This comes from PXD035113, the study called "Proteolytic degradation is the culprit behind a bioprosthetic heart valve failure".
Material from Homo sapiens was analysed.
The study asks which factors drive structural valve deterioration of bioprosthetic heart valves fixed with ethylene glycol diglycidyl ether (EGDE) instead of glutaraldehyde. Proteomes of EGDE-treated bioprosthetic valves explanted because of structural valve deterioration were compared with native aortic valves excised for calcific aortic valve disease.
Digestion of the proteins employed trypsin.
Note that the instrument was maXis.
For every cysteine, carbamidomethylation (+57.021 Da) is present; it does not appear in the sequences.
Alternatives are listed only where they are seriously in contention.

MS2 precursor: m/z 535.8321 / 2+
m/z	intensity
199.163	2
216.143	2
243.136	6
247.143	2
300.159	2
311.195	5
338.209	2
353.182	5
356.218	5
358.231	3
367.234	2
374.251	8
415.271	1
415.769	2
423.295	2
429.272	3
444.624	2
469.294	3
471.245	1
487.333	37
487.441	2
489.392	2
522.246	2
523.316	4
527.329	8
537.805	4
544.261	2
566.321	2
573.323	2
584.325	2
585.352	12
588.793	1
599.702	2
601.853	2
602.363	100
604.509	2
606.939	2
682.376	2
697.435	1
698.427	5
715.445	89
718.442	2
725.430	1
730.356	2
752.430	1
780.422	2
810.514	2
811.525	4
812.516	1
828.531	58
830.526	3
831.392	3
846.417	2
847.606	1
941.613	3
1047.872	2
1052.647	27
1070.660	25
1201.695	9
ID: ELLLDLAKR
Reliability: secure, 98%
Chemical formula: C48H87N13O14 | Precursor mass error: +0.1 ppm | Intensity explained: 71% | Bond coverage: 6 of 8 | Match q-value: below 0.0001 | Measured neutral mass: 1069.650 Da | Order not fixed by the main ion series: A7-R9
Peaks accounted for: 243.136 = b_2, 338.209 = b_3-18, 356.218 = b_3, 358.231 = y_6^2, 374.251 = y_3, 487.333 = y_4, 566.321 = b_5-18, 584.325 = b_5, 602.363 = y_5, 697.435 = y_6-18, 698.427 = y_6-17, 715.445 = y_6, 810.514 = y_7-18, 828.531 = y_7, 941.613 = y_8, 1070.660 = p